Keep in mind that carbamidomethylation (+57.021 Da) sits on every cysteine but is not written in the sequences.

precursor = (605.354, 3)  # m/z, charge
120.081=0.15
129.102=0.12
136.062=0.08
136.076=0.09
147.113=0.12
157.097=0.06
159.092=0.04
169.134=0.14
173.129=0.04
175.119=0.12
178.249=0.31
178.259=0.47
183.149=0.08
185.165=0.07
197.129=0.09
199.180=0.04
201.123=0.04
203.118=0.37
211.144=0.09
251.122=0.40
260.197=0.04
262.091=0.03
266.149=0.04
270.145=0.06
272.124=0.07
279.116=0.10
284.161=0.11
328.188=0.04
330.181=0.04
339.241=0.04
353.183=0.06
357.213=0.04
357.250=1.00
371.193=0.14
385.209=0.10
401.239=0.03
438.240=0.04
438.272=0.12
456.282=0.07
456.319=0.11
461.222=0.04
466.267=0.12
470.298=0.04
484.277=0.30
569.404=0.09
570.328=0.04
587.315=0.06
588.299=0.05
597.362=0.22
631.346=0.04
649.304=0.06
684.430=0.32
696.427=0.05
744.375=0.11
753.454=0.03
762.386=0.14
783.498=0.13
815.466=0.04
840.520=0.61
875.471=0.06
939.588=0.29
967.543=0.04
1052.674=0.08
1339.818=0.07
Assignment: FMPVSSLIVGVDLVPIK
Probability: 99%
Share of listed intensity explained: 69%
Cleavages seen: 13 of 16
Taxon: Homo sapiens
Observed mass: 1813.040 Da
Order taken from the database: F1-M2, P3-V4
Explained peaks:
120.081: imm. F
129.102: y1-H2O
147.113: y1
157.097: int VG
169.134: int PV-CO
173.129: int SL-CO
183.149: int PI-CO
197.129: int PV
201.123: int SL
211.144: int PI
251.122: a2
260.197: y2
266.149: int PVS-H2O
272.124: int GVD
279.116: b2
284.161: int PVS
328.188: int VDL
339.241: y3-H2O
357.250: y3
371.193: int PVSS
385.209: int GVDL
401.239: int SSLI
456.319: y4
470.298: y9++
484.277: int PVSSL
569.404: y5
597.362: int PVSSLI
649.304: b6
684.430: y6
744.375: b7-H2O
762.386: b7
783.498: y7
840.520: y8
875.471: b8
939.588: y9
1052.674: y10
1339.818: y13

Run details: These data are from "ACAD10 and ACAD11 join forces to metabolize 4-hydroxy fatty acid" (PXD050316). Organism of origin: Homo sapiens. Conditions of this sample: material: cell lysate affinity pull-down; extract: anti-HA pull-down. The enzyme used for digestion was trypsin. Instrument used: Orbitrap Fusion Lumos. Fragmentation used: HCD.